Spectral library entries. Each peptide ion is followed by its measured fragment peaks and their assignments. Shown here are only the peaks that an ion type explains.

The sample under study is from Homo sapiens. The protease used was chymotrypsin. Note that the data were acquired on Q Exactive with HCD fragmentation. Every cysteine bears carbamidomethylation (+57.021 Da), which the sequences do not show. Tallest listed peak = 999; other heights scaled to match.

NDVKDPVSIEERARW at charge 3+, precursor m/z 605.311
159.092:28 [imm. W]
202.082:69 [a2]
205.097:26 [y1]
213.051:26 [b2-17]
228.170:31 [VK internal]
230.077:343 [b2]
244.129:18 [KD internal]
301.152:18 [a3]
312.117:21 [b3-17]
329.145:127 [b3]
343.198:30 [DVK internal]
359.193:75 [y5(2+)]
495.932:50 [y12(3+)]
523.772:25 [y8(2+)]
528.954:95 [y13(3+)]
555.241:23 [b5-17]
567.297:56 [y14(3+)]
572.267:74 [b5]
573.304:19 [y9(2+)]
599.311:31 [precursor-18(3+)]
599.636:163 [precursor-17(3+)]
613.325:27 [y10-17(2+)]
621.833:999 [y10(2+)]
670.340:19 [y11-18(2+)]
670.835:22 [y11-17(2+)]
679.346:511 [y11(2+)]
734.882:24 [y12-17(2+)]
743.393:499 [y12(2+)]
792.928:147 [y13(2+)]
829.400:23 [y6-17]
850.444:31 [y14(2+)]
1029.513:20 [y8-17]
Estimated confidence: 0.99